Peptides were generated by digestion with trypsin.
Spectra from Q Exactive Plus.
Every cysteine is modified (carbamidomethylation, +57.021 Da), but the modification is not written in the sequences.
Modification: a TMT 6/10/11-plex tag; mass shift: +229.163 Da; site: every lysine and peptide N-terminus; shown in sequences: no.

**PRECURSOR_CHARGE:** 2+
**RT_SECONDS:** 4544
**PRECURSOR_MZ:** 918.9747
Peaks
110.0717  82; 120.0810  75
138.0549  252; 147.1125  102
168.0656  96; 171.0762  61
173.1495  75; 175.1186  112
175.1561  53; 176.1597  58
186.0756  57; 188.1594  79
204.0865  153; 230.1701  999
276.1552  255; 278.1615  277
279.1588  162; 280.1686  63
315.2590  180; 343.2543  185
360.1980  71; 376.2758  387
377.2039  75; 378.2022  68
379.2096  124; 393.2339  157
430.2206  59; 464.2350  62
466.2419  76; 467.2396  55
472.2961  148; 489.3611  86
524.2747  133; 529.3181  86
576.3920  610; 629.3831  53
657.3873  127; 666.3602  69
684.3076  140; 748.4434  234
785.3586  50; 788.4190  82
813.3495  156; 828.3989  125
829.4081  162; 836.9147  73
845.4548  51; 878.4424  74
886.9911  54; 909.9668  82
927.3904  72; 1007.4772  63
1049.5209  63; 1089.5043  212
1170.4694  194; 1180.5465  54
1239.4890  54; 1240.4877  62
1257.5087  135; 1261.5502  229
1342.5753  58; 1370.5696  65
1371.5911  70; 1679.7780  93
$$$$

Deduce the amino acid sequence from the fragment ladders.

The precursor at m/z 918.9747 with charge 2+ has a neutral mass of 1835.935 Da.

Reading the y ions from the C-terminus, with water plus a proton (19.018) as the start:
y1 376.2758: +357.2580 = K(+229.16)
y2 489.3611: +113.0853 = L/I
y3 576.3920: +87.0309 = S
y5 748.4434: +172.0514 = possibly D + G
y 1049.5209: +301.0775 = unidentified residues
From the last y ion up to MH+: 787.42 = unidentified residues

b ions, from the N-terminus, starting at a proton (1.007):
b1 343.2543: +342.2470 = L/I with the terminal +229.16
b2 472.2961: +129.0418 = E
b3 529.3181: +57.0220 = G
b4 657.3873: +128.0692 = Q
b5 788.4190: +131.0317 = M
b 1089.5043: +301.0853 = unidentified residues
b 1261.5502: +172.0459 = possibly D + G
MH+ - H2O - last b ion: 557.38 = unidentified residues

The steps fix LEGQM<gap 301.0853><gap 172.0459>SLK, where a mass stands for residues that they leave open. Leu and Ile weigh the same, so both are written L.

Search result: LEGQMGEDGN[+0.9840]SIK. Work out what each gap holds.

GED accounts for the 301.0853 gap (calc. 301.091).
GN[+0.9840] accounts for the 172.0459 gap (calc. 172.048).
Peptide mass: 1835.934 Da (calculated).

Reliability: 0.99
Ions assigned: 230.1701 is intact tag, 576.3920 is y3, 376.2758 is y1, 748.4434 is y5, 1261.5502 is b10, 1089.5043 is b8, 343.2543 is b1, 315.2590 is a1, 472.2961 is b2, 657.3873 is b4, 828.3989 is b6-NH3, 489.3611 is y2, 529.3181 is b3, 909.9668 is prec-H2O^2, 788.4190 is b5, 1049.5209 is y8, 629.3831 is a4